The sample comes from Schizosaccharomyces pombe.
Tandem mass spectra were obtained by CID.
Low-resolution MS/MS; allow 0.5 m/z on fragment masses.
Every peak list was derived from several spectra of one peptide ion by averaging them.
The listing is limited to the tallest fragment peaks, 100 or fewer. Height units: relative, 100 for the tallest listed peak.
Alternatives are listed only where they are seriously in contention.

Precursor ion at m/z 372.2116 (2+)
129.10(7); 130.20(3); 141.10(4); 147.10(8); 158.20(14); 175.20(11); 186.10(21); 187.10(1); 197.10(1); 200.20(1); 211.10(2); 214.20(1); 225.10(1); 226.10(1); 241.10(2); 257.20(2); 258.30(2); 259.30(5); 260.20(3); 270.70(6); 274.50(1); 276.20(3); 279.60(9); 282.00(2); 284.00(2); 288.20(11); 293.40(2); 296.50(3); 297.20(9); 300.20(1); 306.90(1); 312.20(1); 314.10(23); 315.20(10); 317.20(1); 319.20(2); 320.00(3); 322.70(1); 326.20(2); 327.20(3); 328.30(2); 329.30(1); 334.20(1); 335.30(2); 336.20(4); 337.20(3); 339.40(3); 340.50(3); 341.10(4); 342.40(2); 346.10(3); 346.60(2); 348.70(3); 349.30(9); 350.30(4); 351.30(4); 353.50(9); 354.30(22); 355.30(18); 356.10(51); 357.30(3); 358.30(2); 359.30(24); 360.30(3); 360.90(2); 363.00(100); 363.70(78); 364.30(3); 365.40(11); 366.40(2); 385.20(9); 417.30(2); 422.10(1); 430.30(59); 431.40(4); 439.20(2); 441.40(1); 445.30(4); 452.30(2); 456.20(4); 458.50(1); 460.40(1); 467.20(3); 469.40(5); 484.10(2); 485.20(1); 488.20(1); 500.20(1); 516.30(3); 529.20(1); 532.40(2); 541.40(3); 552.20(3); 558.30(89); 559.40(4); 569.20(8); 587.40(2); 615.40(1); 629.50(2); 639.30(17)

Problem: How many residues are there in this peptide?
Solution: The peptide is 7 residues long.

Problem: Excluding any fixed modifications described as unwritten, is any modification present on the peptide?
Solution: None.

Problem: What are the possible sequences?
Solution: NAQAAIR (prob. 99%)

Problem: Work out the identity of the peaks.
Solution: 363.00 [precursor-H2O²⁺], 558.30 [y5], 430.30 [y4], 359.30 [y3], 314.10 [b3], 186.10 [b2], 158.20 [a2 or y1-NH3], 175.20 [y1], 288.20 [y2], 385.20 [b4], 297.20 [b3-NH3], 279.60 [y5²⁺], 569.20 [b6], 456.20 [b5], 559.40 [y5+i], 431.40 [y4+i], 552.20 [b6-NH3], 360.30 [y3+i], 439.20 [b5-NH3]

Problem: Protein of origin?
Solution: Uncharacterized protein C458.02c (SPAC458.02c, Q9P3W6), residues 64 to 70.